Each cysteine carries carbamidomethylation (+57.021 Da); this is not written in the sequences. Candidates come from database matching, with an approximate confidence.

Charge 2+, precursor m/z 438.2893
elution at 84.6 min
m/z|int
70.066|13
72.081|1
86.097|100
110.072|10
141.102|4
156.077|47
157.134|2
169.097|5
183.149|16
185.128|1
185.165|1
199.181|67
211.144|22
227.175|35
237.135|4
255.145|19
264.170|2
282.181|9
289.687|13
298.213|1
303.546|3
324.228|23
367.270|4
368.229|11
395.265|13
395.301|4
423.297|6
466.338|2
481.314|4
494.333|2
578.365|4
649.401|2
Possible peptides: {"LLAPILVH": 0.99}
Mods: none
Calculated mass: 874.5640 Da
Precursor error: +0.0 ppm
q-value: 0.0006
Stretches of unproven order: none
Peak assignments: L/I immonium (86.097), a2 (199.181), y1 (156.077), b2 (227.175), internal PIL (324.228), internal PI (211.144), y2 (255.145), internal PI-CO (183.149), y5(2+) (289.687), b4 (395.265), P immonium (70.066), y3 (368.229), H immonium (110.072), internal LAP (282.181), internal PILV (423.297), internal AP (169.097), y5 (578.365), a4 (367.270), y4 (481.314), internal AP-CO (141.102), y2-H2O (237.135), y6 (649.401), internal LA-CO (157.134), b3 (298.213), internal LA (185.128), V immonium (72.081)

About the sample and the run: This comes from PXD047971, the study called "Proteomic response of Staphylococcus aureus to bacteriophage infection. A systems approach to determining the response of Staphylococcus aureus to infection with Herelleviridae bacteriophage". The sample was obtained from Staphylococcus aureus. Sample conditions: strain: SA191REV (sequence type 239); material: cells; medium: LB. Digest: trypsin. Instrument: Q Exactive HF.